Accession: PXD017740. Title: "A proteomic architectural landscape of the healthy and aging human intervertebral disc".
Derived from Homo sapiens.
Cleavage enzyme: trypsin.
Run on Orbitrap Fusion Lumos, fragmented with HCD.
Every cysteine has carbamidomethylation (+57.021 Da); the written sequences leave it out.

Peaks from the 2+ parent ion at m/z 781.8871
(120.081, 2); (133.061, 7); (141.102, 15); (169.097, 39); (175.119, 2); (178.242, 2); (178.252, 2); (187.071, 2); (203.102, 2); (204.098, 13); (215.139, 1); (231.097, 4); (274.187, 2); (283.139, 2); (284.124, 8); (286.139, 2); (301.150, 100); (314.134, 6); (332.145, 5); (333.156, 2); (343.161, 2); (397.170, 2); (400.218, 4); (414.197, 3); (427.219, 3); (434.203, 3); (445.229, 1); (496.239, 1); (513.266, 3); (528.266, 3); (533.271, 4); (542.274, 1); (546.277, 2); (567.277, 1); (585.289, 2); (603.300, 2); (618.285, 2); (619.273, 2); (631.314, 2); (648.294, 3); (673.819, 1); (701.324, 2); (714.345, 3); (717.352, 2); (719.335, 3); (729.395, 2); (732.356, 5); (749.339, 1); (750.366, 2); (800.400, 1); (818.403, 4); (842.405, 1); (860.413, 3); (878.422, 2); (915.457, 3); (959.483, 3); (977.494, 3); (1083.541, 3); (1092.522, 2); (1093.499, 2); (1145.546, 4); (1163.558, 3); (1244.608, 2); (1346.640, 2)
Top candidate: TETITGFQVDAVPAN
Probability: 99%
Chemical formula: C68H107N17O25; Calculated mass: 1561.7624 Da; Mass error: -1.8 ppm; Matched intensity: 82%; Bonds covered: 13 of 14; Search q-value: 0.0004; Source protein: Fibronectin (FN1, P02751); Position in protein: 1929-1943; Organism: Homo sapiens; Neutral mass: 1561.760 Da
Fragment matches: 301.150 -> y3, 169.097 -> internal PA, 141.102 -> internal PA-28, 204.098 -> y2, 284.124 -> y3-17, 133.061 -> y1, 314.134 -> b3-18, 732.356 -> b7-18, 332.145 -> b3, 231.097 -> b2, 1145.546 -> b11-18, 400.218 -> y4, 427.219 -> b4-18, 1163.558 -> b11, 860.413 -> b8-18, 434.203 -> internal TGFQ, 414.197 -> internal QVDA, 977.494 -> b9, 959.483 -> b9-18, 528.266 -> b5-18, 120.081 -> imm F, 283.139 -> y3-18, 333.156 -> internal GFQ, 750.366 -> b7, 878.422 -> b8, 187.071 -> y2-17, 1244.608 -> b12-18, 203.102 -> a2, 585.289 -> b6-18, 1092.522 -> b10, 546.277 -> b5, 286.139 -> internal VDA, 603.300 -> b6, 343.161 -> internal QVD, 215.139 -> internal TI, 445.229 -> b4